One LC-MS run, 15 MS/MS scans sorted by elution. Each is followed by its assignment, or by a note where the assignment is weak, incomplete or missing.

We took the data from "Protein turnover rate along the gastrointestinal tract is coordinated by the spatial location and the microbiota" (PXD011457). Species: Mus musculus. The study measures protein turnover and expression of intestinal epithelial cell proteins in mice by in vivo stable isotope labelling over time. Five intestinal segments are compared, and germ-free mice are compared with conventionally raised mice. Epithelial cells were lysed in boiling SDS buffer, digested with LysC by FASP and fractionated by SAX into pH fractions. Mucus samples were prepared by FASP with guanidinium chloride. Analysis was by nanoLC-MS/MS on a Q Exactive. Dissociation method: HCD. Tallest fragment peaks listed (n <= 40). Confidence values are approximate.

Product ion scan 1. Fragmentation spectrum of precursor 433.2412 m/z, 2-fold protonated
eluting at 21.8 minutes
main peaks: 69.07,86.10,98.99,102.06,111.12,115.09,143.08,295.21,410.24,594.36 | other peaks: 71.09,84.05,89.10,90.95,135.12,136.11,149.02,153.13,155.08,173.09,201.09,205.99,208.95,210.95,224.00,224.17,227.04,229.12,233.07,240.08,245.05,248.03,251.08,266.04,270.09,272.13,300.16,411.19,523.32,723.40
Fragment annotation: {"153.13": "y1 +K[Label:13C(6)]", "224.17": "y2 +A", "295.21": "y3 +A", "410.24": "y4 +D", "523.32": "y5 +L", "594.36": "y6 +A", "723.40": "y7 +E", "143.08": "b2 +AA", "272.13": "b3 +E", "135.12": "y1-H2O", "136.11": "y1-NH3", "115.09": "a2", "173.09": "int AE-CO", "201.09": "int AE", "229.12": "int LD", "300.16": "int ALD", "84.05": "immonium E-H2O", "86.10": "immonium L/I", "102.06": "immonium E"}
Best match: AAEALDAAK[Label:13C(6)] [very high]

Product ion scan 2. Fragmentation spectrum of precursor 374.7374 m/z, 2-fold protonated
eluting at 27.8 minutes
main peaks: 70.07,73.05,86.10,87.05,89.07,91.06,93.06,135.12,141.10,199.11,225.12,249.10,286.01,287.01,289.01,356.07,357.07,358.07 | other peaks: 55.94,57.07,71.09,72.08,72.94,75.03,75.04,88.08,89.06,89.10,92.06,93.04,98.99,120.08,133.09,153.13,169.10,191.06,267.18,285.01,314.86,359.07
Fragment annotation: nothing assigned
Best match: unassigned

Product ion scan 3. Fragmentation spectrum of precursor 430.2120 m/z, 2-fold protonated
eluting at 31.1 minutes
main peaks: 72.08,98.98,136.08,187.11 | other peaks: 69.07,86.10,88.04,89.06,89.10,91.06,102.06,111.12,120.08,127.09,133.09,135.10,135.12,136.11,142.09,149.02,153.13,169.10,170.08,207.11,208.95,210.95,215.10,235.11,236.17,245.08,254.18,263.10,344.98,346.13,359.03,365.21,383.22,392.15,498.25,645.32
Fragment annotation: {"153.13": "y1 +K[Label:13C(6)]", "254.18": "y2 +T", "383.22": "y3 +E", "498.25": "y4 +D", "645.32": "y5 +F", "215.10": "b2 +DV", "135.12": "y1-H2O", "136.11": "y1-NH3", "236.17": "y2-H2O", "365.21": "y3-H2O", "88.04": "a1", "187.11": "a2", "235.11": "int FD-CO", "245.08": "int DE", "263.10": "int FD", "346.13": "int DET", "392.15": "int FDE", "72.08": "immonium V", "102.06": "immonium E", "120.08": "immonium F"}
Best match: DVFDETK[Label:13C(6)] [very high]

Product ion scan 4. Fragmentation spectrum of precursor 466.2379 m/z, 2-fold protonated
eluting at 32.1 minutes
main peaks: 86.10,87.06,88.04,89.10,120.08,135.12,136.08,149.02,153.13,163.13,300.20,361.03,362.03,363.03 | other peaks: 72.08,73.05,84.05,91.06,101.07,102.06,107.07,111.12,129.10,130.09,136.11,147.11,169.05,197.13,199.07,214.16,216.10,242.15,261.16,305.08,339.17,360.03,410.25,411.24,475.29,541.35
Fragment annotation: {"153.13": "y1 +K[Label:13C(6)]", "300.20": "y2 +F", "541.35": "y4 +LQ", "135.12": "y1-H2O", "136.11": "y1-NH3", "410.25": "y3-H2O", "411.24": "y3-NH3", "87.06": "a1", "216.10": "a2", "84.05": "immonium E-H2O", "86.10": "immonium L/I", "101.07": "immonium Q", "102.06": "immonium E", "120.08": "immonium F"}
Best match: NEM[Oxidation]LQFK[Label:13C(6)] [low]

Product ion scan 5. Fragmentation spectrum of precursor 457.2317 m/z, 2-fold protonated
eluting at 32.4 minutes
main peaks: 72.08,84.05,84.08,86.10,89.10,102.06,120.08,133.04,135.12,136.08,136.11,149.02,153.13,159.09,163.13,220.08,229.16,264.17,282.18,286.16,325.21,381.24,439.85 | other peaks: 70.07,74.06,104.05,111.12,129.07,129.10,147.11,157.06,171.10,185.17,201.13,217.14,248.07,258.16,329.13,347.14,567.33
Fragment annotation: {"153.13": "y1 +K[Label:13C(6)]", "282.18": "y2 +E", "381.24": "y3 +V", "567.33": "y4 +W", "248.07": "b2 +C[Carbamidomethyl]S", "347.14": "b3 +V", "135.12": "y1-H2O", "136.11": "y1-NH3", "264.17": "y2-H2O", "329.13": "b3-H2O", "133.04": "a1", "220.08": "a2", "72.08": "immonium V", "84.05": "immonium E-H2O", "102.06": "immonium E", "159.09": "immonium W"}
Best match: C[Carbamidomethyl]SVWVEK[Label:13C(6)] [very high]

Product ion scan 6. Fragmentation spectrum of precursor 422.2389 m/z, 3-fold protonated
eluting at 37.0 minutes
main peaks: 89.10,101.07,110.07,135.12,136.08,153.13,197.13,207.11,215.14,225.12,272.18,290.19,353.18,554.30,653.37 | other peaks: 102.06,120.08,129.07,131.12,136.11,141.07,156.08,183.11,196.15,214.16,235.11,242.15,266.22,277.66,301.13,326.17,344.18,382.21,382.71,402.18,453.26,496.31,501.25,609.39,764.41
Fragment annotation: {"153.13": "y1 +K[Label:13C(6)]", "290.19": "y2 +H", "453.26": "y3 +Y", "554.30": "y4 +T", "277.66": "y4 2+", "653.37": "y5 +V", "135.12": "y1-H2O", "136.11": "y1-NH3", "272.18": "y2-H2O", "764.41": "y6-NH3", "382.21": "y6-H2O 2+", "382.71": "y6-NH3 2+", "225.12": "b2-H2O", "353.18": "b3-H2O", "102.06": "a1", "215.14": "a2", "214.16": "int LQ-CO", "242.15": "int LQ", "301.13": "int YH", "402.18": "int TYH", "501.25": "int VTYH", "101.07": "immonium Q", "110.07": "immonium H", "136.08": "immonium Y"}
Best match: ELQLQVTYHK[Label:13C(6)] [very high]

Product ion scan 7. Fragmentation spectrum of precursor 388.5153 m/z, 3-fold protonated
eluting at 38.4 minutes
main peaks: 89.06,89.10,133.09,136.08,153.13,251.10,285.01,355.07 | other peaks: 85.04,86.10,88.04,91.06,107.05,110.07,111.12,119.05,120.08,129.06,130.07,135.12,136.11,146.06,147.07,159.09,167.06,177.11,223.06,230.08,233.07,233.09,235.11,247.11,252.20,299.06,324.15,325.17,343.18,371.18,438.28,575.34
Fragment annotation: {"153.13": "y1 +K[Label:13C(6)]", "252.20": "y2 +V", "438.28": "y3 +W", "575.34": "y4 +H", "135.12": "y1-H2O", "136.11": "y1-NH3", "88.04": "a1", "251.10": "a2", "110.07": "immonium H", "136.08": "immonium Y", "159.09": "immonium W"}
Best match: DYYM[Oxidation]HWVK[Label:13C(6)] [moderate]

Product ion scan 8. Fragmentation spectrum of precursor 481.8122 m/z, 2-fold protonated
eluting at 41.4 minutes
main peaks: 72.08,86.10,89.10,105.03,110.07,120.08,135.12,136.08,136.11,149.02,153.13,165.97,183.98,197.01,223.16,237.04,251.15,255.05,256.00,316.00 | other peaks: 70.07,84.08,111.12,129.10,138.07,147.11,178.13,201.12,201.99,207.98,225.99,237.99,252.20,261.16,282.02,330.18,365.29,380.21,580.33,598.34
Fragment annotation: {"153.13": "y1 +K[Label:13C(6)]", "252.20": "y2 +V", "365.29": "y3 +L", "251.15": "b2 +HL", "598.34": "b5 +FTV", "135.12": "y1-H2O", "136.11": "y1-NH3", "380.21": "b3-H2O", "580.33": "b5-H2O", "223.16": "a2", "201.12": "int TV", "261.16": "int LF", "72.08": "immonium V", "86.10": "immonium L/I", "110.07": "immonium H", "120.08": "immonium F"}
Best match: HLFTVLVK[Label:13C(6)] [very high]

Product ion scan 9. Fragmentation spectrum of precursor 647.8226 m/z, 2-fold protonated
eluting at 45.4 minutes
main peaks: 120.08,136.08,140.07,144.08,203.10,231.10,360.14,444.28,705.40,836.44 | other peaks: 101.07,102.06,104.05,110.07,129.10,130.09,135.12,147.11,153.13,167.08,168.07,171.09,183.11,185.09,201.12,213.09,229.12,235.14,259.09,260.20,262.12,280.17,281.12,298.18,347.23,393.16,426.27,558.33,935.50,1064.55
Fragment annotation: {"147.11": "y1 +K", "260.20": "y2 +L", "347.23": "y3 +S", "444.28": "y4 +P", "558.33": "y5 +N", "705.40": "y6 +F", "836.44": "y7 +M", "935.50": "y8 +V", "1064.55": "y9 +E", "231.10": "b2 +TE", "360.14": "b3 +E", "129.10": "y1-H2O", "130.09": "y1-NH3", "426.27": "y4-H2O", "213.09": "b2-H2O", "203.10": "a2", "167.08": "int PS-H2O", "183.11": "int SL-H2O", "185.09": "int PS", "201.12": "int SL", "229.12": "int EV", "259.09": "int EE", "262.12": "int FN", "280.17": "int PSL-H2O", "298.18": "int PSL", "393.16": "int MFN", "102.06": "immonium E", "104.05": "immonium M", "120.08": "immonium F"}
Best match: TEEVMFNPSLK [very high]

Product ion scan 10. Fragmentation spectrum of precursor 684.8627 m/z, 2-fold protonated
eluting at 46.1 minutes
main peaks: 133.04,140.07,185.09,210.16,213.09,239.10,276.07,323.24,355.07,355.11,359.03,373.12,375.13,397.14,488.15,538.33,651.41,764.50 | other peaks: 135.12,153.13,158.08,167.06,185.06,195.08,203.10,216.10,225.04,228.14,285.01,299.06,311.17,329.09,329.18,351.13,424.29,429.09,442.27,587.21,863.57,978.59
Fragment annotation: {"153.13": "y1 +K[Label:13C(6)]", "210.16": "y2 +G", "323.24": "y3 +L", "424.29": "y4 +T", "538.33": "y5 +N", "651.41": "y6 +I", "764.50": "y7 +I", "863.57": "y8 +V", "978.59": "y9 +D", "135.12": "y1-H2O", "213.09": "b2-H2O", "373.12": "b3-H2O", "488.15": "b4-H2O", "587.21": "b5-H2O", "203.10": "a2", "311.17": "int INT-H2O", "329.18": "int INT", "375.13": "int C[Carbamidomethyl]DV", "442.27": "int IINT", "133.04": "immonium C(cam)"}
Best match: ETC[Carbamidomethyl]DVIINTLGK[Label:13C(6)] [very high]

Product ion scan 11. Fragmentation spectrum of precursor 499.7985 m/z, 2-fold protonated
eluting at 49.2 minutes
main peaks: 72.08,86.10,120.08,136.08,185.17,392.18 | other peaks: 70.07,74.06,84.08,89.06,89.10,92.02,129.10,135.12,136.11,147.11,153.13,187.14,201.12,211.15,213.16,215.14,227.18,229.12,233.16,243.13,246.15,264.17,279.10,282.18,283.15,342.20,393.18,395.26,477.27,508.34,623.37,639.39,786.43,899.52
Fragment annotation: {"153.13": "y1 +K[Label:13C(6)]", "282.18": "y2 +E", "395.26": "y3 +L", "508.34": "y4 +L", "786.43": "y6 +DY", "213.16": "b2 +IV", "135.12": "y1-H2O", "136.11": "y1-NH3", "264.17": "y2-H2O", "185.17": "a2", "215.14": "int LE-CO", "227.18": "int LL", "243.13": "int LE", "279.10": "int DY", "392.18": "int DYL", "72.08": "immonium V", "86.10": "immonium L/I", "136.08": "immonium Y"}
Best match: IVDYLLEK[Label:13C(6)] [low]; LVDYILEK[Label:13C(6)] [low]
The I/L forms fit the peaks equally well.

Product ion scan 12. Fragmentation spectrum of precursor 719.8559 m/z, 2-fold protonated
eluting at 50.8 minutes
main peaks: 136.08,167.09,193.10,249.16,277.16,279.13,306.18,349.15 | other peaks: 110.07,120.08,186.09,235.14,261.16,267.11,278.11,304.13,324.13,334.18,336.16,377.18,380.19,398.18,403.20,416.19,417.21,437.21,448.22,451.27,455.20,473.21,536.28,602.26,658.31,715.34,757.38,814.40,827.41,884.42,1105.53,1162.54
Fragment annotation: {"279.13": "y2 +PY", "473.21": "y3 +H[Carbamidomethyl]", "602.26": "y4 +E", "715.34": "y5 +L", "814.40": "y6 +V", "1162.54": "y9 +ANY", "277.16": "b2 +YI", "455.20": "y3-H2O", "249.16": "a2", "186.09": "int AN", "278.11": "int NY", "324.13": "int EH[Carbamidomethyl]", "349.15": "int ANY", "377.18": "int NYV", "448.22": "int ANYV", "536.28": "int VLEH[Carbamidomethyl]", "110.07": "immonium H", "136.08": "immonium Y"}
Best match: YIANYVLEH[Carbamidomethyl]PY [moderate]

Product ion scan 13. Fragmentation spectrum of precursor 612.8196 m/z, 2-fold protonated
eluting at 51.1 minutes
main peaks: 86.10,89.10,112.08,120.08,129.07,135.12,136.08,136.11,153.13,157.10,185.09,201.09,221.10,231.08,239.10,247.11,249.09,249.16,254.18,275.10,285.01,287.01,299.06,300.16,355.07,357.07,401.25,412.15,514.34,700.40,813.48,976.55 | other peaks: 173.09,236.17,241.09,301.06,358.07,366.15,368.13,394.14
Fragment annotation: {"153.13": "y1 +K[Label:13C(6)]", "254.18": "y2 +T", "401.25": "y3 +F", "514.34": "y4 +I", "700.40": "y6 +GE", "813.48": "y7 +I", "976.55": "y8 +Y", "249.09": "b2 +M[Oxidation]T", "412.15": "b3 +Y", "135.12": "y1-H2O", "136.11": "y1-NH3", "236.17": "y2-H2O", "185.09": "b2-CH4SO", "231.08": "b2-H2O", "394.14": "b3-H2O", "221.10": "a2", "300.16": "int IGE", "86.10": "immonium L/I", "120.08": "immonium F", "136.08": "immonium Y"}
Best match: M[Oxidation]TYIGEIFTK[Label:13C(6)] [very high]

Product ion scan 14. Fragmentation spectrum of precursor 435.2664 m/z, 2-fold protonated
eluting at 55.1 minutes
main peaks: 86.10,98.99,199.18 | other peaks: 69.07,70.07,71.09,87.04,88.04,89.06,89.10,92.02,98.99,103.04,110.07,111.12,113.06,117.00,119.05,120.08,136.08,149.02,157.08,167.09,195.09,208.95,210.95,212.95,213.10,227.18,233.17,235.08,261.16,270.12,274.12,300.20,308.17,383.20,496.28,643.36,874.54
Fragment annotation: {"213.10": "y2 +HG", "270.12": "y3 +G", "383.20": "y4 +L", "496.28": "y5 +I", "643.36": "y6 +F", "227.18": "b2 +LL", "195.09": "y2-H2O", "199.18": "a2", "233.17": "int LF-CO", "261.16": "int LF", "308.17": "int LGH", "86.10": "immonium L/I", "110.07": "immonium H", "120.08": "immonium F"}
Best match: LLFILGHG [very high]

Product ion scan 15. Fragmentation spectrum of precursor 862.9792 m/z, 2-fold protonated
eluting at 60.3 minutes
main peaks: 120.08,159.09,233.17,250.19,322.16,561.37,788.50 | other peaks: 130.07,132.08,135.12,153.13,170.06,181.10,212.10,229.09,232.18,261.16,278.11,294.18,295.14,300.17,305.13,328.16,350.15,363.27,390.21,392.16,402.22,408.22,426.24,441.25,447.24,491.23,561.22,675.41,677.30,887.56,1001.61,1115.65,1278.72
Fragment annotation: {"153.13": "y1 +K[Label:13C(6)]", "250.19": "y2 +P", "363.27": "y3 +L", "561.37": "y5 +PT", "675.41": "y6 +N", "788.50": "y7 +I", "887.56": "y8 +V", "1001.61": "y9 +N", "1115.65": "y10 +N", "1278.72": "y11 +Y", "261.16": "b2 +FI", "447.24": "b3 +W", "135.12": "y1-H2O", "232.18": "y2-H2O", "233.17": "a2", "212.10": "int NP", "229.09": "int NN", "278.11": "int YN", "300.17": "int IW", "322.16": "int WY-CO", "328.16": "int NNV", "350.15": "int WY", "392.16": "int YNN", "426.24": "int INPT", "441.25": "int NNVI", "491.23": "int YNNV", "120.08": "immonium F", "159.09": "immonium W"}
Best match: FIWYNNVINPTLPK[Label:13C(6)] [very high]